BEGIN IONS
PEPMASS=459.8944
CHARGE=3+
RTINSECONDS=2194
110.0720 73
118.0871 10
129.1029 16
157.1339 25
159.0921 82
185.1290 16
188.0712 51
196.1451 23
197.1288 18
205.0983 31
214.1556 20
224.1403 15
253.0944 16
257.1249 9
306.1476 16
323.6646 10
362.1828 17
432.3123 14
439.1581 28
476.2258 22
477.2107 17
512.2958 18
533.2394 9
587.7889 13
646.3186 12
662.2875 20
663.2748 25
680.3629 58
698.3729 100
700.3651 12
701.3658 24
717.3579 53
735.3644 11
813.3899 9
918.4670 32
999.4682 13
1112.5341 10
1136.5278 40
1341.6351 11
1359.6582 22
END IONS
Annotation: y1 +W (205.0983), y2 +T (306.1476), y5 +VRH (698.3729), y6 +D (813.3899), y8 +DA (999.4682), y9 +H (1136.5278), y5-H2O (680.3629), b2-H2O (224.1403), b3-NH3 (362.1828), b4-H2O (476.2258), b4-NH3 (477.2107), b6-H2O (662.2875), b6-NH3 (663.2748), a2 (214.1556), internal HD (253.0944), internal HDAD (439.1581), imm. H (110.0720), imm. W (159.0921)
Possible sequences:
1. QIHDADVRHTW (99%)
Formula: C60H88N20O18
Calculated monoisotopic mass: 1376.6585 Da
Error: +2.0 ppm
Explained intensity: 59%
Bonds covered: 6 of 10
Protein: Plexin-A1 (PLXNA1, Q9UIW2)
Organism: Homo sapiens
Residues the ladder does not order: Q1-I2, D4-A5, V7-H9

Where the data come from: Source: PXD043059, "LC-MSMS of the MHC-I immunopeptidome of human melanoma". Sample origin: Homo sapiens. Sample details: extract: MHC class I immunoprecipitated peptides. The peptides were not produced by a protease digestion step. Run on orbitrap.